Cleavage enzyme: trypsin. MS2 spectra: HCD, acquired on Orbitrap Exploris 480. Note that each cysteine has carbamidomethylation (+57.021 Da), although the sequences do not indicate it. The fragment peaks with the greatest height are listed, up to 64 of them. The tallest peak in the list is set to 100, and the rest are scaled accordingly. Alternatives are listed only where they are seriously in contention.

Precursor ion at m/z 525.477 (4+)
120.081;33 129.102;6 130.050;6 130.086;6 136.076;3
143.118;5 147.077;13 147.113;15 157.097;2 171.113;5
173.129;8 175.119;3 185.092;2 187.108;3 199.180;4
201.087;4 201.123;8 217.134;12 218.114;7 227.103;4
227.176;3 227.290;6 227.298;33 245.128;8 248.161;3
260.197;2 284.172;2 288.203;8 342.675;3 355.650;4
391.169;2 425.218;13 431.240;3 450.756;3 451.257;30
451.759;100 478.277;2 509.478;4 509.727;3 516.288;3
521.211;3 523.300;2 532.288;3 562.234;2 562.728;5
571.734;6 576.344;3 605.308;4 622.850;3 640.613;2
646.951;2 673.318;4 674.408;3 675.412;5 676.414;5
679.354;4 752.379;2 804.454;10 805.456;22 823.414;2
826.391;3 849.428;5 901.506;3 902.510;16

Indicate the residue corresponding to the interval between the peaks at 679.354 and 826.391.
The observed gap, 147.037, agrees with the residue mass of methionine (M) with oxidation, 147.035.

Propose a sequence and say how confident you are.
PSQMEHAMETMM[+15.9949]FTFHK (fairly confident) or PSQMEHAMETM[+15.9949]MFTFHK (doubtful)
The site of the modification is ambiguous.

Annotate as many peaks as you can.
120.081 = imm. F, 129.102 = y1-H2O, 130.086 = y1-NH3, 147.113 = y1, 157.097 = a2, 185.092 = b2, 284.172 = y2, 355.650 = b6^2, 391.169 = b7^2, 431.240 = y3, 509.478 = prec-CH4SO^4, 509.727 = prec-CH4SO^4 M+1, 521.211 = b9^2, 532.288 = y4, 562.728 = b10-H2O^2, 571.734 = b10^2, 679.354 = y5, 826.391 = y6

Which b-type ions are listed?
b2, b6, b7, b9 and b10.

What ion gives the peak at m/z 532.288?
m/z 532.288, ion y4, the last 4 residues (TFHK), charge 1+.

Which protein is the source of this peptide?
Protein S100-A10 (S100A10, P60903), residues 2 to 18.